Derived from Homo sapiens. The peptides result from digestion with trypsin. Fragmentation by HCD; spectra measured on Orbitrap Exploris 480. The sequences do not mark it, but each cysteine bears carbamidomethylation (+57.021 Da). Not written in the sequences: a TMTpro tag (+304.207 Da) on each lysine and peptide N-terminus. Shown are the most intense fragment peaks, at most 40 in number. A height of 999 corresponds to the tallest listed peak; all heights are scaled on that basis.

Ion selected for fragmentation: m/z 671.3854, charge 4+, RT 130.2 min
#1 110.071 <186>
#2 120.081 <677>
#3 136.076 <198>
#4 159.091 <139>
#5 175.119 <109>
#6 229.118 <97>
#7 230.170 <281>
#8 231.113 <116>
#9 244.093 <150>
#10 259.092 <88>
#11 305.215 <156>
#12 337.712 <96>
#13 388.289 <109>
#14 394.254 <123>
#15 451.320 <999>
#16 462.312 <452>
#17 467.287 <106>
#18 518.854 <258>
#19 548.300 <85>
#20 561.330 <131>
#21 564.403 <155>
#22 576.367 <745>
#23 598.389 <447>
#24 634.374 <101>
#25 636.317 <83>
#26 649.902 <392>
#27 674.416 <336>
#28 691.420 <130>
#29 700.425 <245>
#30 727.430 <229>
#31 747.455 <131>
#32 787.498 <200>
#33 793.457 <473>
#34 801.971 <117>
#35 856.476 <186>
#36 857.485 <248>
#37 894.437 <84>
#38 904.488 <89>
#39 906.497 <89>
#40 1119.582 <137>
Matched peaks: 451.320 -> y1 +K, 598.389 -> y2 +F, 727.430 -> y3 +E, 856.476 -> y4 +E, 462.312 -> b3²⁺ +SVK, 518.854 -> b4²⁺ +I, 576.367 -> b5²⁺ +D, 649.902 -> b6²⁺ +F, 700.425 -> b7²⁺ +T, 793.457 -> b9²⁺ +AD, 857.485 -> b10²⁺ +Q, 691.420 -> b7-H2O²⁺, 229.118 -> ID internal, 244.093 -> DQ internal, 259.092 -> EE internal, 120.081 -> imm(F), 305.215 -> whole tag
Best match: SVKIDFTADQIEEFK, high, 99%
Modifications: only the fixed ones | Molecular formula: C104[13C]21H199N21[15N]6O36 | Bond coverage: 11 of 14 | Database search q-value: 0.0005 | Species: Homo sapiens